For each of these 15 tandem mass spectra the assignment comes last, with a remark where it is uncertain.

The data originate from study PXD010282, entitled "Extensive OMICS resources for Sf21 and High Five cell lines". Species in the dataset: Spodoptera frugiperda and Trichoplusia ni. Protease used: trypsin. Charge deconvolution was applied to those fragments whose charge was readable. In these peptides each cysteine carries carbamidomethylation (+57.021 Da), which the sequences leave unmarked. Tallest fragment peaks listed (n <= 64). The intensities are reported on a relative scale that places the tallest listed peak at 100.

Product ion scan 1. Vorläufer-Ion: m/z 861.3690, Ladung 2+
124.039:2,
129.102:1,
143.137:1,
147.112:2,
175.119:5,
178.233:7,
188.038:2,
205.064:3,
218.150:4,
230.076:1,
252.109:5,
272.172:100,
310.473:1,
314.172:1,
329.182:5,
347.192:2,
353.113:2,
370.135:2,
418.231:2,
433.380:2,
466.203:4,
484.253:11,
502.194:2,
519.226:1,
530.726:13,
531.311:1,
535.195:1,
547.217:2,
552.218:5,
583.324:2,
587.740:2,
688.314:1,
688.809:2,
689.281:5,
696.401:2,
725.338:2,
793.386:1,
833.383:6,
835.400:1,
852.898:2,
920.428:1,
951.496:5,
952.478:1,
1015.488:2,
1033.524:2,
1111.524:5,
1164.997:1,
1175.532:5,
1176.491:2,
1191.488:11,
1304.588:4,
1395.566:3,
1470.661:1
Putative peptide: GM(+15.99)NDLCGM(+15.99)DLVPDPR
Posterior probability: 99%
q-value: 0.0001
Source protein: Cytochrome c oxidase subunit 5A, mitochondrial (LOC113502157, A0A7E5WF97)
Residues whose order the peaks leave open: G1-M2, N3-L5, G7-D9, P12-D13
Peak assignments:
175.119	y1 +R
272.172	y2 +P
484.253	y4 +PD
583.324	y5 +V
696.401	y6 +L
1015.488	y9 +GM(+15.99)D
1175.532	y10 +C
205.064	b2 +GM(+15.99)
547.217	b5 +NDL
951.496	y9-CH4SO
1111.524	y10-CH4SO
370.135	b4-CH4SO
519.226	a5
230.076	internal ND

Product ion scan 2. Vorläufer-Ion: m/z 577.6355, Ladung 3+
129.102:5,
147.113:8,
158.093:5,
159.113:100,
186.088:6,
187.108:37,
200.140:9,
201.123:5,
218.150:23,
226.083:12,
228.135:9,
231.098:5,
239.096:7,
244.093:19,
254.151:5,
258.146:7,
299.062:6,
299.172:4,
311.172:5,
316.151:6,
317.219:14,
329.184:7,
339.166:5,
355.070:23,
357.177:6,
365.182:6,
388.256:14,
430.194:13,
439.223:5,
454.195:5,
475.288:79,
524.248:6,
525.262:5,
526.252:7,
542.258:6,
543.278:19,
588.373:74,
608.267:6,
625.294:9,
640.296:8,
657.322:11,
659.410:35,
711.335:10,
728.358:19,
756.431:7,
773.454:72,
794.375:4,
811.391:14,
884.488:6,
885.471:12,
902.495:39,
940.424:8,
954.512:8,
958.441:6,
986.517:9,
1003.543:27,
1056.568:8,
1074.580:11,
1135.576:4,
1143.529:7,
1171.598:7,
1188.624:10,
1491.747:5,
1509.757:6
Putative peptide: SVENLNATENAISAVAK
Posterior probability: 99%
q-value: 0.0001
Residues whose order the peaks leave open: S1-V2
Peak assignments:
147.113	y1 +K
218.150	y2 +A
317.219	y3 +V
159.113	y3++
388.256	y4 +A
475.288	y5 +S
588.373	y6 +I
659.410	y7 +A
773.454	y8 +N
902.495	y9 +E
1003.543	y10 +T
1074.580	y11 +A
1188.624	y12 +N
187.108	b2 +SV
316.151	b3 +E
430.194	b4 +N
543.278	b5 +L
657.322	b6 +N
728.358	b7 +A
958.441	b9 +TE
1143.529	b11 +NA
129.102	y1-H2O
200.140	y2-H2O
201.123	y2-NH3
756.431	y8-NH3
884.488	y9-H2O
885.471	y9-NH3
986.517	y10-NH3
1056.568	y11-H2O
1171.598	y12-NH3
525.262	b5-H2O
526.252	b5-NH3
640.296	b6-NH3
711.335	b7-NH3
811.391	b8-H2O
158.093	internal NA-CO
186.088	internal NA
226.083	internal EN-H2O
228.135	internal NL
231.098	internal TE
244.093	internal EN
258.146	internal SAV
299.172	internal LNA
329.184	internal SAVA
339.166	internal ENL-H2O
357.177	internal ENL

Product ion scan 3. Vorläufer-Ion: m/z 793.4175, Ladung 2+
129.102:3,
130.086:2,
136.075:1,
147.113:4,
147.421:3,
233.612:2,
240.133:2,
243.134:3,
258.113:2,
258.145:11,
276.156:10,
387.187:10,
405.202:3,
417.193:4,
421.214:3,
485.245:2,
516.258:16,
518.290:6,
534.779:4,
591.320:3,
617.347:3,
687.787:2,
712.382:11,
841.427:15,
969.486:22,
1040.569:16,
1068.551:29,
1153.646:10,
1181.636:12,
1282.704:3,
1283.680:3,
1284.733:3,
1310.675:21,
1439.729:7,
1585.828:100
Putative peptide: RMEVPVEQVLEEK
Posterior probability: 99%
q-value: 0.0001
Source protein: Heterogeneous nuclear ribonucleoprotein U-like protein 1 (LOC113505054, A0A7E5WSU1)
Residues whose order the peaks leave open: R1-E3, P5-V6
Peak assignments:
147.113	y1 +K
276.156	y2 +E
405.202	y3 +E
518.290	y4 +L
617.347	y5 +V
417.193	b3 +RME
516.258	b4 +V
712.382	b6 +PV
841.427	b7 +E
421.214	b7++
969.486	b8 +Q
485.245	b8++
1068.551	b9 +V
534.779	b9++
1181.636	b10 +L
591.320	b10++
1310.675	b11 +E
1439.729	b12 +E
129.102	y1-H2O
130.086	y1-NH3
258.145	y2-H2O
387.187	y3-H2O
1153.646	a10
1585.828	precursor
243.134	internal LE

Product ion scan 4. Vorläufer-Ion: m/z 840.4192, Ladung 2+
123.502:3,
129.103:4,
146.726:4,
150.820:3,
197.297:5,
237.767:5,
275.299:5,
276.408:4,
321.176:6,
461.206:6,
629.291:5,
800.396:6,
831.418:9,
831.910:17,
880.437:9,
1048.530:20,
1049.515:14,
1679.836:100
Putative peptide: KPSMSTPAPFTDVSSK
Posterior probability: 60%
Peak assignments:
321.176	y3 +SSK
880.437	y8
1048.530	y10 +PA
800.396	b8
129.103	y1-H2O
831.418	precursor-H2O++
831.910	precursor-NH3++
1679.836	precursor
461.206	internal PFTD
629.291	internal PAPFTD

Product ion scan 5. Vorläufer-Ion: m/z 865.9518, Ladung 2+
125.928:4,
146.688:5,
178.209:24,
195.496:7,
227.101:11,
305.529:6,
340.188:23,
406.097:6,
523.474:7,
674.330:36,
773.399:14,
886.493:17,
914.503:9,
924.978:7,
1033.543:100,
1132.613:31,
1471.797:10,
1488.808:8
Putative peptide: AGMPELVFLVPELCR
Posterior probability: 90%
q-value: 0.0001
Source protein: Piwi-like protein Siwi (LOC113497222, A0A7E5VWI4)
Residues whose order the peaks leave open: A1-M3, P4-L6, P11-R15
Peak assignments:
674.330	y5
773.399	y6 +V
886.493	y7 +L
1033.543	y8 +F
1132.613	y9 +V
1471.797	y12 +PEL
227.101	internal PE
340.188	internal PEL

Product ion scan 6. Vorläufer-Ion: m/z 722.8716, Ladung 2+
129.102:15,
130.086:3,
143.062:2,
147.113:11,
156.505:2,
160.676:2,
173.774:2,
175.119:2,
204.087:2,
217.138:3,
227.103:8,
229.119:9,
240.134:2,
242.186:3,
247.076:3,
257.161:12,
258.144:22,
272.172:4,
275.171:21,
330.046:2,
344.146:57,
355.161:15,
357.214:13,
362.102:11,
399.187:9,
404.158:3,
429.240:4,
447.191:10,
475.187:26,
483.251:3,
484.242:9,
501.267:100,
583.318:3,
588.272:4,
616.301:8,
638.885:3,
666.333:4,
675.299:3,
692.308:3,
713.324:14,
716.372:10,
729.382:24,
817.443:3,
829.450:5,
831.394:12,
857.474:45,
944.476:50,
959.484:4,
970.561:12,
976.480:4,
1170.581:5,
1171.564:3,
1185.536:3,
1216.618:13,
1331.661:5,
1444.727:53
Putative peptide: IDDMIKLDPEQK
Posterior probability: 99%
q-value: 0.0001
Source protein: T-complex protein 1 subunit alpha (LOC113496858, A0A7E5VV65)
Residues whose order the peaks leave open: P9-E10
Peak assignments:
147.113	y1 +K
275.171	y2 +Q
501.267	y4 +PE
616.301	y5 +D
729.382	y6 +L
857.474	y7 +K
429.240	y7++
970.561	y8 +I
1216.618	y10 +DM
1331.661	y11 +D
666.333	y11++
229.119	b2 +ID
344.146	b3 +D
475.187	b4 +M
588.272	b5 +I
716.372	b6 +K
829.450	b7 +L
944.476	b8 +D
1170.581	b10 +PE
129.102	y1-H2O
130.086	y1-NH3
257.161	y2-H2O
258.144	y2-NH3
483.251	y4-H2O
484.242	y4-NH3
447.191	a4
227.103	internal PE
242.186	internal IK
247.076	internal DM
355.161	internal PEQ
357.214	internal KLD
362.102	internal DDM

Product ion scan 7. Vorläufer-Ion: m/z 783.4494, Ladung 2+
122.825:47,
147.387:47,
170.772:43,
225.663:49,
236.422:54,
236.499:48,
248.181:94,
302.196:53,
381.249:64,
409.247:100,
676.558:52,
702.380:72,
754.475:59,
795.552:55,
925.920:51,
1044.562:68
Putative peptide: (-17.03)-QIALLLTQIAAQGDK
Posterior probability: 60%
Peak assignments:
702.380	y7
1044.562	y10 +LTQ
409.247	b4
381.249	a4

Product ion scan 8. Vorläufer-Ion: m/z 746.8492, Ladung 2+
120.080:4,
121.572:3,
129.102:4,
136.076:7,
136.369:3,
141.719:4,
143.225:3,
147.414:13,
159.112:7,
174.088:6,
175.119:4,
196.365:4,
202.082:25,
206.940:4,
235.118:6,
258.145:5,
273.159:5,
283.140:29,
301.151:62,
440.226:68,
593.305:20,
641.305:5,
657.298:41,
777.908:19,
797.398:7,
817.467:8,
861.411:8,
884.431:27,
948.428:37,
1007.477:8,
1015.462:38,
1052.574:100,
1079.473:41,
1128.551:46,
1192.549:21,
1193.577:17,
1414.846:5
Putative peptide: NSVLMSGFPHEM(+15.99)K
Posterior probability: 60%
Other possibilities: NSVIMSGFPHEM(+15.99)K (prob. 30%)
I/L variants: identical fragment masses.
Peak assignments for the first candidate:
657.298	y5
948.428	y8 +SGF
1079.473	y9 +M
1192.549	y10 +L
202.082	b2 +NS
301.151	b3 +V
129.102	y1-H2O
593.305	y5-CH4SO
797.398	y7-CH4SO
884.431	y8-CH4SO
1015.462	y9-CH4SO
1128.551	y10-CH4SO
283.140	b3-H2O
174.088	a2
273.159	a3
120.080	immonium F

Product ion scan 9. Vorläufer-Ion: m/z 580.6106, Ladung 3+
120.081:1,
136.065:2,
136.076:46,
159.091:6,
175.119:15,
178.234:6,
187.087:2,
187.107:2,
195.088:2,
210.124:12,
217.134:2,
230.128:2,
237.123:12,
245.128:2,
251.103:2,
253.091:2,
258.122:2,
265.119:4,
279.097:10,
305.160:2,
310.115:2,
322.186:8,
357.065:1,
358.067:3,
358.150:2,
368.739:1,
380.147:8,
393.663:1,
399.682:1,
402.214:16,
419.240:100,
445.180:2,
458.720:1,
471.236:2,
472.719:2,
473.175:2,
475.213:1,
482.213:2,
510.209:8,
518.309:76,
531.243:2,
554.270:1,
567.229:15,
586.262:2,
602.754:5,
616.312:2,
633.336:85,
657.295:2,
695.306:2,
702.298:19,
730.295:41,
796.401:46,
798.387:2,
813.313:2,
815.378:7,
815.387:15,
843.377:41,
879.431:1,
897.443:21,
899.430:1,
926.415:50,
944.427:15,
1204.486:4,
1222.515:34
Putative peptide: AWDHGYLTYDVPFR
Posterior probability: 99%
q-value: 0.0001
Residues whose order the peaks leave open: A1-W2, D3-H4
Peak assignments:
175.119	y1 +R
322.186	y2 +F
419.240	y3 +P
210.124	y3++
518.309	y4 +V
633.336	y5 +D
796.401	y6 +Y
897.443	y7 +T
258.122	b2 +AW
510.209	b4 +DH
567.229	b5 +G
730.295	b6 +Y
843.377	b7 +L
944.427	b8 +T
472.719	b8++
1222.515	b10 +YD
305.160	y2-NH3
402.214	y3-NH3
616.312	y5-NH3
879.431	y7-H2O
926.415	b8-H2O
602.754	b10-H2O++
230.128	a2
482.213	a4
702.298	a6
815.387	a7
195.088	internal HG
217.134	internal PF-CO
237.123	internal TY-CO
245.128	internal PF
251.103	internal YD-CO
253.091	internal DH
265.119	internal TY
279.097	internal YD
310.115	internal DHG
358.150	internal HGY
380.147	internal TYD
471.236	internal HGYL
473.175	internal DHGY
120.081	immonium F
136.076	immonium Y
159.091	immonium W

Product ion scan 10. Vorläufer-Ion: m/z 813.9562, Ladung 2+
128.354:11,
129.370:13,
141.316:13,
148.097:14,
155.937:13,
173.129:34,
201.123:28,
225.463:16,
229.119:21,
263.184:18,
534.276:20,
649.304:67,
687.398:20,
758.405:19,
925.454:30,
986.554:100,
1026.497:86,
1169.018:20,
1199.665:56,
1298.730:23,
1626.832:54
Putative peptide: SLQVNVAEVLENAIK
Posterior probability: 90%
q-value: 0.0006
Source protein: Hsp70-binding protein 1 (LOC113495605, A0A7E5VPK9)
Residues whose order the peaks leave open: S1-L2, N5-V6, A7-V9, L10-K15
Peak assignments:
687.398	y6
986.554	y9 +AEV
1199.665	y11 +NV
1298.730	y12 +V
201.123	b2 +SL
173.129	a2

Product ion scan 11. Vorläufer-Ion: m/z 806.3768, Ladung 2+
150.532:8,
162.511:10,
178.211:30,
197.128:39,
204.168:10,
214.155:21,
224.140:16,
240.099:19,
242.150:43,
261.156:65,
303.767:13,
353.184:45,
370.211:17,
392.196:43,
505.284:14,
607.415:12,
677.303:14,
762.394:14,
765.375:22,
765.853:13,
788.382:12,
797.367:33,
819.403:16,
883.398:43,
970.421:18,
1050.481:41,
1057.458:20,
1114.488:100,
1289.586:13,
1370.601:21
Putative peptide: QLQQGSSGM(+15.99)SSLMGGK
Posterior probability: 99%
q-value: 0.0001
Source protein: Signal recognition particle 54 kDa protein (LOC113506701, A0A7E5WWW4)
Residues whose order the peaks leave open: Q1-L2, G8-S11, G14-K16
Peak assignments:
261.156	y3 +GGK
392.196	y4 +M
505.284	y5 +L
883.398	y9
970.421	y10 +S
1057.458	y11 +S
1114.488	y12 +G
1370.601	y14 +QQ
242.150	b2 +QL
370.211	b3 +Q
819.403	y9-CH4SO
1050.481	y12-CH4SO
677.303	y14-NH3++
224.140	b2-H2O
353.184	b3-NH3
214.155	a2
797.367	precursor-H2O++

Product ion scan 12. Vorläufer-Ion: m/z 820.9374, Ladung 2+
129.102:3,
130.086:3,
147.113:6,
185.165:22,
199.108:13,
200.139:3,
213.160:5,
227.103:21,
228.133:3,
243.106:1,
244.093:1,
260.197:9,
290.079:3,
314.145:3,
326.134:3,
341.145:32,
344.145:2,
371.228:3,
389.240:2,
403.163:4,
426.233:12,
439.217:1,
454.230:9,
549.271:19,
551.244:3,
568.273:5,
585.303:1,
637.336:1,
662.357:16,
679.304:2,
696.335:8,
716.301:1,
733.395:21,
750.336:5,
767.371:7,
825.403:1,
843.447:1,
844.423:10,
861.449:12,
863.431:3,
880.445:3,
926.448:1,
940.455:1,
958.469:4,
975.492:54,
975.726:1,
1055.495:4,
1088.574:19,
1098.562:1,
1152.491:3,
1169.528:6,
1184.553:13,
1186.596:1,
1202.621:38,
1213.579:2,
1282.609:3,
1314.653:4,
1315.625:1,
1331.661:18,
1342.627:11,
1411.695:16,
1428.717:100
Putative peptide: VIPENINQALCELK
Posterior probability: 99%
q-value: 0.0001
Source protein: Exosome complex component CSL4 (LOC113495446, A0A7E5VNQ6)
Residues whose order the peaks leave open: V1-I2
Peak assignments:
147.113	y1 +K
260.197	y2 +L
389.240	y3 +E
549.271	y4 +C
662.357	y5 +L
733.395	y6 +A
861.449	y7 +Q
975.492	y8 +N
1088.574	y9 +I
1202.621	y10 +N
1331.661	y11 +E
1428.717	y12 +P
213.160	b2 +VI
129.102	y1-H2O
130.086	y1-NH3
371.228	y3-H2O
843.447	y7-H2O
844.423	y7-NH3
958.469	y8-NH3
1411.695	y12-NH3
185.165	a2
199.108	internal PE-CO
200.139	internal NI-CO
227.103	internal PE
228.133	internal NI
244.093	internal EN
290.079	internal CE
314.145	internal NQA
341.145	internal PEN
403.163	internal LCE
454.230	internal IPEN
568.273	internal PENIN
696.335	internal PENINQ

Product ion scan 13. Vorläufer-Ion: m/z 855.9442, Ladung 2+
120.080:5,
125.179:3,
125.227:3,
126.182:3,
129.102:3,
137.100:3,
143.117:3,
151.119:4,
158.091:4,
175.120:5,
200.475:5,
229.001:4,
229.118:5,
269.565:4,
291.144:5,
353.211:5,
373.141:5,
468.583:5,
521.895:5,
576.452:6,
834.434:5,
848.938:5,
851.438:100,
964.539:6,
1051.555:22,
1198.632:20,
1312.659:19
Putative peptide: GLVENFSIPAELHER
Posterior probability: 90%
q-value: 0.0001
Source protein: Uncharacterized protein LOC113495595 isoform X1 (LOC113495595, A0A7E5VPD6)
Residues whose order the peaks leave open: G1-E4, P9-E14
Peak assignments:
175.120	y1 +R
851.438	y7
964.539	y8 +I
1051.555	y9 +S
1198.632	y10 +F
1312.659	y11 +N
158.091	y1-NH3
143.117	a2
229.118	internal VE
120.080	immonium F

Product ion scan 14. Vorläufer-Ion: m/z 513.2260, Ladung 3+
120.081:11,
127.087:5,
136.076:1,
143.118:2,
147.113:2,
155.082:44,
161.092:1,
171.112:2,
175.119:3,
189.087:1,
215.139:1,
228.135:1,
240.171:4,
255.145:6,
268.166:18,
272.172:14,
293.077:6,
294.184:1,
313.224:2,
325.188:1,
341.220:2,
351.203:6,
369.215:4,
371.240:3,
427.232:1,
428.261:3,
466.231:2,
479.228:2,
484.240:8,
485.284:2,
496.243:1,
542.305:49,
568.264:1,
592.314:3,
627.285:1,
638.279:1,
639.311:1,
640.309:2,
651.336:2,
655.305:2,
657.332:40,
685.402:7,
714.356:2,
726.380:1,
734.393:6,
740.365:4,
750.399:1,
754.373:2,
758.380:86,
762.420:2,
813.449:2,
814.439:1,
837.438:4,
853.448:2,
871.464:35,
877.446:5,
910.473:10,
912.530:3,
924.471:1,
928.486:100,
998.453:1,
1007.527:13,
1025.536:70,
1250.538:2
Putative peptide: TWDHEELMEGYK
Posterior probability: 90%
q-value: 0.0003
Residues whose order the peaks leave open: T1-W2, E9-Y11
Peak assignments:
147.113	y1 +K
496.243	y4 +EGY
627.285	y5 +M
740.365	y6 +L
998.453	y8 +EE
568.264	y9++ +H
1250.538	y10 +D
136.076	immonium Y

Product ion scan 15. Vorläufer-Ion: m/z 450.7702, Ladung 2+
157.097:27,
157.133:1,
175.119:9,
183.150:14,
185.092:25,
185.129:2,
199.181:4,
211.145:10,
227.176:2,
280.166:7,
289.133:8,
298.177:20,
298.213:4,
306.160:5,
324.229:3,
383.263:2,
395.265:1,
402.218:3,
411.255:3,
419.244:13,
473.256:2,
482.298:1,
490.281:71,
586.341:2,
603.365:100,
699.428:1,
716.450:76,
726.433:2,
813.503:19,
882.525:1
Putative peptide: SPLLAIMR
Posterior probability: 99%
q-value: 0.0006
Source protein: Atlastin-like isoform X1 (LOC113501762, A0A7E5WDP5)
Residues whose order the peaks leave open: none
Peak assignments:
175.119	y1 +R
306.160	y2 +M
419.244	y3 +I
490.281	y4 +A
603.365	y5 +L
716.450	y6 +L
813.503	y7 +P
185.092	b2 +SP
298.177	b3 +L
482.298	b5 +LA
289.133	y2-NH3
402.218	y3-NH3
473.256	y4-NH3
586.341	y5-NH3
699.428	y6-NH3
280.166	b3-H2O
157.097	a2
157.133	internal LA-CO
183.150	internal PL-CO
185.129	internal LA
199.181	internal LL-CO
211.145	internal PL
227.176	internal LL
298.213	internal LLA
324.229	internal PLL
395.265	internal PLLA